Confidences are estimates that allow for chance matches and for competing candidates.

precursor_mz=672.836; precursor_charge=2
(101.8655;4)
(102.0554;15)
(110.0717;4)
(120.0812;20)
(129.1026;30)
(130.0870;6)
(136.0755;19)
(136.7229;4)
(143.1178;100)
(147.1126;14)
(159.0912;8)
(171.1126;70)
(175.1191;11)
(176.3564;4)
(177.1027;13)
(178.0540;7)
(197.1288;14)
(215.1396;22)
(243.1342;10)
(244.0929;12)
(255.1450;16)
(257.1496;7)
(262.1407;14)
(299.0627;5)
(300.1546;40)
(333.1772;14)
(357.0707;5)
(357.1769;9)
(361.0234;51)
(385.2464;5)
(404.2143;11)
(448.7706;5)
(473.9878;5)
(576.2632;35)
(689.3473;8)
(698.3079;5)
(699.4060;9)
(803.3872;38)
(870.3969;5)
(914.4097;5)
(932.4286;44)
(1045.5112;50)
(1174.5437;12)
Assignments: 147.11 [y1], 262.14 [y2], 333.18 [y3], 404.21 [y4], 576.26 [y5], 689.35 [y6], 803.39 [y7], 932.43 [y8], 1045.51 [y9], 1174.54 [y10], 171.11 [b2], 300.15 [b3], 129.10 [y1-H2O], 130.09 [y1-NH3], 914.41 [y8-H2O], 143.12 [a2], 215.14 [int IE-CO], 243.13 [int IE], 244.09 [int EN], 357.18 [int LEN], 102.06 [immonium E]
Assignment: GIELENID[Carbamidomethyl]AADK 90%
Modifications: carbamidomethylation on D8
Elemental formula: C56H93N15O23
Theoretical neutral mass: 1343.6569 Da
Matched intensity: 71%
Cleavages seen: 10 of 11
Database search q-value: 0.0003
Precursor neutral mass: 1343.657 Da

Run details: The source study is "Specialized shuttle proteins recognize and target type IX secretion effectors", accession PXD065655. Source organism: Flavobacterium johnsoniae. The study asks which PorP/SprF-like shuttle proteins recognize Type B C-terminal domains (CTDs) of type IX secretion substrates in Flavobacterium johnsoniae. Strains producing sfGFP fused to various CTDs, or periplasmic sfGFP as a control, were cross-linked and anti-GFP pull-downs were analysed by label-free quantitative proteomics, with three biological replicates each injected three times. Sample conditions: strain: CJ1827 (streptomycin-resistant derivative of ATCC 17061); material: cell lysate; medium: Casitone Yeast Extract (CYE); extract: anti-GFP co-immunoprecipitation after DSSO cross-linking. Enzyme: trypsin. Mass spectrometer used: Q Exactive Plus. Fragment m/z values are singly charged equivalents where a charge could be assigned, and as recorded otherwise.